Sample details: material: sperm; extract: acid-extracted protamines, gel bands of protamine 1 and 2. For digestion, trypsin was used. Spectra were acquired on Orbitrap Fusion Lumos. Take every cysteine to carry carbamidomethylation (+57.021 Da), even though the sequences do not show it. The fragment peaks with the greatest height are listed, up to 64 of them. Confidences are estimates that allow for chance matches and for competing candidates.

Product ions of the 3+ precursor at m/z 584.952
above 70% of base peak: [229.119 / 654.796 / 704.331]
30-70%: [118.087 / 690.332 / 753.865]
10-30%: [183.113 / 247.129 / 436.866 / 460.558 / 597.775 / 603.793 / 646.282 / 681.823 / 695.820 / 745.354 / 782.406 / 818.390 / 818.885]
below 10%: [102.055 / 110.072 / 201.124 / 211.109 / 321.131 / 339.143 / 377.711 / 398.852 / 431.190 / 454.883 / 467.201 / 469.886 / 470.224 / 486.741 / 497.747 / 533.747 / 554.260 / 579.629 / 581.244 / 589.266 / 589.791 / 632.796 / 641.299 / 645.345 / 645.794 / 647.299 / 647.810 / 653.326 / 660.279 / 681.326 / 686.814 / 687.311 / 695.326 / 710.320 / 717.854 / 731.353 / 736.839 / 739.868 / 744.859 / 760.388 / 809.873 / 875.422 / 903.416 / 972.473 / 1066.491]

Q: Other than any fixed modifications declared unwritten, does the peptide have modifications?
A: Negative.

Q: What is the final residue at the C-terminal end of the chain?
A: Valine, V.

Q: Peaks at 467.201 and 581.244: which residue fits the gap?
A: They sit 114.043 apart, and that matches asparagine (N) (residue mass 114.043).

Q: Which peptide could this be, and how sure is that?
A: NSHQNKGHYQNVVEV (confidence 0.99)

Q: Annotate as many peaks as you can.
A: y1 = 118.087, y2 = 247.129, b3 = 339.143, b4 = 467.201, b5 = 581.244, b8 = 903.416, b9 = 1066.491, b9++ = 533.747, b10++ = 597.775, b11++ = 654.796, b12++ = 704.331, b13++ = 753.865, b14++ = 818.390, y2-H2O = 229.119, b3-H2O = 321.131, b10-NH3++ = 589.266, b11-H2O++ = 645.794, b11-NH3++ = 646.282, b12-H2O++ = 695.326, b12-NH3++ = 695.820, b13-H2O++ = 744.859, b13-NH3++ = 745.354, b14-NH3++ = 809.873, a8 = 875.422, immonium E = 102.055, immonium H = 110.072, b14++ isotope = 818.885

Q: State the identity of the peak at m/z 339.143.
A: Peak m/z 339.143 -> b3: the first 3 residues (NSH), charge 1+.